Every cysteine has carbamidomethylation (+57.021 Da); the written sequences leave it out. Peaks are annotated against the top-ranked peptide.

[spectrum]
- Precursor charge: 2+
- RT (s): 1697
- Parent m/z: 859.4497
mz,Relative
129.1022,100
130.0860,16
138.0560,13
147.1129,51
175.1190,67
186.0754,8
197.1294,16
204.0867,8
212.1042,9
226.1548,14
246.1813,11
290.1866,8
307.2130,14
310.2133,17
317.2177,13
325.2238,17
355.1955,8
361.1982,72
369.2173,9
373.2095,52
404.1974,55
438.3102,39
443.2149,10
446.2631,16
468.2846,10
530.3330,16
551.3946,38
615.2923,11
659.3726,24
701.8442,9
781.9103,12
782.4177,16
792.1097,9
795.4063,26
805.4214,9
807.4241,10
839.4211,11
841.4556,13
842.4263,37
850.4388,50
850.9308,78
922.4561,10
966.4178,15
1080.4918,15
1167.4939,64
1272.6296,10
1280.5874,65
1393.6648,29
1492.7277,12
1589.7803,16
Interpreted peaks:
147.1129 y1
246.1813 y2
317.2177 y3
446.2631 y4
966.4178 y9
1167.4939 y11
1280.5874 y12
1393.6648 y13
1492.7277 y14
1589.7803 y15
795.4063 y15++
226.1548 b2
325.2238 b3
438.3102 b4
551.3946 b5
1272.6296 b12
129.1022 y1-H2O
130.0860 y1-NH3
307.2130 b3-H2O
850.4388 parent-H2O++
850.9308 parent-NH3++
197.1294 int(PV)
310.2133 int(PVI)
Interpretation: KPVILSNGSTCDEAVK
Match probability: 0.90
Not ruled out: none close
Chemical formula: C72H124N20O26S; Calculated mass: 1716.8716 Da; Precursor mass error: +7.7 ppm; Backbone bonds with an ion: 10 of 15; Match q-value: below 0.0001; Protein match: Cystathionine beta-synthase (100115316, A0A7M7GAW2); Species: Nasonia vitripennis; Order not fixed by the main ion series: S6-N7, G8-D12

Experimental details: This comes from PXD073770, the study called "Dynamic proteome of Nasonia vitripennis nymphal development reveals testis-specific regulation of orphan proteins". The sample originates from Nasonia vitripennis. Proteomic profiling of heads, legs and testes of Nasonia vitripennis males across four successive pupal stages (white, red-eyed white, bicolor, black nymph), with a focus on testis differentiation. Each tissue and stage was sampled as three independent pools of 64 wasps. The proteins were cleaved with trypsin. Tandem mass spectra were obtained on Q Exactive HF.